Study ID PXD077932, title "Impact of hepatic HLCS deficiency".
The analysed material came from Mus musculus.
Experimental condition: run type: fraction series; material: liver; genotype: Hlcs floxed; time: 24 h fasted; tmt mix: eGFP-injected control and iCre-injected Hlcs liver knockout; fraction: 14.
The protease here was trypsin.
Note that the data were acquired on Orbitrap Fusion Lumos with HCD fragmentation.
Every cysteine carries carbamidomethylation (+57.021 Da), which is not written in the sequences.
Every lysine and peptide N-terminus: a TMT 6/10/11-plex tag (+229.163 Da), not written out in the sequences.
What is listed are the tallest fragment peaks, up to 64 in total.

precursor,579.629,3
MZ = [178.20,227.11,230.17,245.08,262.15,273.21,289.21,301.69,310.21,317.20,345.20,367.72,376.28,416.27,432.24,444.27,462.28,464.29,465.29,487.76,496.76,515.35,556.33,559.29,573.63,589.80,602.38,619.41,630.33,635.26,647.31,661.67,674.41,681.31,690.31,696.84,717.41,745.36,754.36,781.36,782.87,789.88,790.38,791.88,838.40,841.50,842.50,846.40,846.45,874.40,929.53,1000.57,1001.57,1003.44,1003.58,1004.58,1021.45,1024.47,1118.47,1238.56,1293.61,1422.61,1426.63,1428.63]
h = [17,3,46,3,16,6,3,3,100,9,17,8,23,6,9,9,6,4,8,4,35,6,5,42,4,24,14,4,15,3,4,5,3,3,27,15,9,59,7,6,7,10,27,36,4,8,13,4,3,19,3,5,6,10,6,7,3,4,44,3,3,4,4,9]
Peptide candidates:
  DVDADEEDSRK [confident]
Monoisotopic mass: 1735.8630 Da | Share of listed intensity explained: 67% | Backbone bonds with an ion: 9 of 10 | Protein: Eukaryotic translation initiation factor 2 subunit 2 (Eif2s2, Q99L45) | Residues: 53-63 | Neutral mass: 1735.865 Da | Residues the ladder does not order: S9-R10
Peak identities:
230.17,tag ion
245.08,int DE
301.69,y(3)-NH3(2+)
310.21,y(3)(2+)
317.20,a(1)
345.20,b(1)
367.72,y(4)(2+)
376.28,y(1)
416.27,a(2)
432.24,y(5)(2+)
444.27,b(2)
487.76,y(6)-H2O(2+)
496.76,y(6)(2+)
515.35,y(2)-NH3
559.29,b(3)
573.63,precursor-H2O(3+)
589.80,y(8)(2+)
602.38,y(3)-NH3
619.41,y(3)
630.33,b(4)
647.31,y(9)(2+)
681.31,b(10)(2+)
696.84,y(10)(2+)
717.41,y(4)-NH3
745.36,b(5)
846.40,a(6)
846.45,y(5)-NH3
874.40,b(6)
1003.44,b(7)
1118.47,b(8)
1293.61,y(9)